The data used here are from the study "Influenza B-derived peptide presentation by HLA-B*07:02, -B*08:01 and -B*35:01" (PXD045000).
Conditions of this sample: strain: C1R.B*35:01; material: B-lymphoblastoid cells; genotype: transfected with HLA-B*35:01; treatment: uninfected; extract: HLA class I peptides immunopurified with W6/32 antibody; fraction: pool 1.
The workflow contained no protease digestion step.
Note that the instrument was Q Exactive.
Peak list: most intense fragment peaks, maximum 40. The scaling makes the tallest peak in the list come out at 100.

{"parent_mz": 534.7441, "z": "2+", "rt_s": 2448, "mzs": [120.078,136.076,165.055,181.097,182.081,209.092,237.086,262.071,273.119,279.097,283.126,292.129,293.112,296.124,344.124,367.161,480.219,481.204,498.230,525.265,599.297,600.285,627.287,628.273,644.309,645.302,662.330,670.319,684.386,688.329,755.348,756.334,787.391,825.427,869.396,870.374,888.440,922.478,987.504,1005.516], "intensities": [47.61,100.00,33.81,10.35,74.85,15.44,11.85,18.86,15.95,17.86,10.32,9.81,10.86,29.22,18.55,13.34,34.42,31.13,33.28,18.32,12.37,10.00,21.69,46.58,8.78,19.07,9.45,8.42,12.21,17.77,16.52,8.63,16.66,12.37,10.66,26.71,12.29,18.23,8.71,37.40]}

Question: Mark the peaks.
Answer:
- 182.081: y1+
- 296.124: y2+
- 756.334: y6+
- 498.230: b5+
- 645.302: b6+
- 279.097: y2-NH3+
- 209.092: b2-NH3+
- 367.161: b4-NH3+
- 480.219: b5-H2O+
- 481.204: b5-NH3+
- 627.287: b6-H2O+
- 628.273: b6-NH3+
- 755.348: b7-H2O+
- 869.396: b8-H2O+
- 870.374: b8-NH3+
- 273.119: internal SAN
- 136.076: imm. Y

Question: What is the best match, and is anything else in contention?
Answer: QPSANFQNY, 0.99

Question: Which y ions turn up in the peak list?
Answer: y1, y2 and y6.